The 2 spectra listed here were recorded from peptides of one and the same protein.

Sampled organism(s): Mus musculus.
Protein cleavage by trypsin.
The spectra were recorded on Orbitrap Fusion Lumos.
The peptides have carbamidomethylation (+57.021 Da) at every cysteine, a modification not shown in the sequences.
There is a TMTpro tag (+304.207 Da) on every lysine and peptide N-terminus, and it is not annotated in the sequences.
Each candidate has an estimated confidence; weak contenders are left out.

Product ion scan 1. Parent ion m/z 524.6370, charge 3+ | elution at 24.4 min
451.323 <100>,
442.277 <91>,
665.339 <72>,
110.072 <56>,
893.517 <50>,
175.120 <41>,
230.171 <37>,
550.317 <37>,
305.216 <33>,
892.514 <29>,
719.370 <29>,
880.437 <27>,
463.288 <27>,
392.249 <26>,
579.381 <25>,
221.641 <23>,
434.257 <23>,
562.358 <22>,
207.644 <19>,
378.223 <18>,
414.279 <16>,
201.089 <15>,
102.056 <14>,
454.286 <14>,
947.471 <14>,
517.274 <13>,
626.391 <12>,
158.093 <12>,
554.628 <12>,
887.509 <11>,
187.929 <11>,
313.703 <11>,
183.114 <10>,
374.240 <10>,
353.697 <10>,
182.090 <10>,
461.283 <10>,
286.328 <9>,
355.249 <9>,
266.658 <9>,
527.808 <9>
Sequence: SASDTNLQK
Reliability: 99%
Assigned peaks:
- 305.216: cleaved tag
- 392.249: b1+
- 451.323: y1+
- 454.286: y5++
- 463.288: b2+
- 550.317: b3+
- 562.358: y2-NH3+
- 579.381: y2+
- 665.339: b4+
- 880.437: b6+

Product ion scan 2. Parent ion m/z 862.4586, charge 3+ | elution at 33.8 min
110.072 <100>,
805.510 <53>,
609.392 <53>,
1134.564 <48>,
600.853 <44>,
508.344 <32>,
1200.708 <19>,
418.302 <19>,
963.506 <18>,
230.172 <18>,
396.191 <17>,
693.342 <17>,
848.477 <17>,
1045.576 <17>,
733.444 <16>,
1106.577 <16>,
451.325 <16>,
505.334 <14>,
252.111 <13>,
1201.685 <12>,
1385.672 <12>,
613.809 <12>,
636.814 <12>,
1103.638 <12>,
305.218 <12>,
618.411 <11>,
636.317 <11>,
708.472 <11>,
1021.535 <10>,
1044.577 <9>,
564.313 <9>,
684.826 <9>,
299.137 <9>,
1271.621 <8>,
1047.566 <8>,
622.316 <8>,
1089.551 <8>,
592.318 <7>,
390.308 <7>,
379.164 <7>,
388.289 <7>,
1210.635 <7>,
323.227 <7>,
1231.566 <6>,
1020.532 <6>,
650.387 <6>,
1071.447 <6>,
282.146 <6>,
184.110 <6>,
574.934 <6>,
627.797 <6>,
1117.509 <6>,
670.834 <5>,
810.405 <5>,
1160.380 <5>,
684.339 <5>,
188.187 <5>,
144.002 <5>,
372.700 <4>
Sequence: LSLDDDGNHNPPSNPVTGK
Reliability: 99%
Assigned peaks:
- 110.072: imm H
- 252.111: NH internal
- 282.146: PPS internal
- 299.137: PSN internal
- 305.218: cleaved tag
- 390.308: a1+
- 396.191: NPPS internal
- 418.302: b1+
- 451.325: y1+
- 505.334: b2+
- 508.344: y2+
- 600.853: y9++
- 609.392: y3+
- 618.411: b3+
- 627.797: b9-NH3++
- 636.317: b9++
- 636.814: b9++ iso1
- 684.339: b10-H2O++
- 684.826: b10-NH3++
- 693.342: b10++
- 708.472: y4+
- 733.444: b4+
- 805.510: y5+
- 848.477: b5+
- 963.506: b6+
- 1020.532: b7+
- 1103.638: y8+
- 1106.577: a8+
- 1134.564: b8+
- 1200.708: y9+
- 1271.621: b9+
- 1385.672: b10+

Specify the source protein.
Bridge-like lipid transfer protein family member 3B (Bltp3b, A2RSJ4).

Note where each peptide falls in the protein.
SASDTNLQK (950-958), LSLDDDGNHNPPSNPVTGK (1019-1037).

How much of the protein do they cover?
2% of the sequence (28 out of 1457 residues).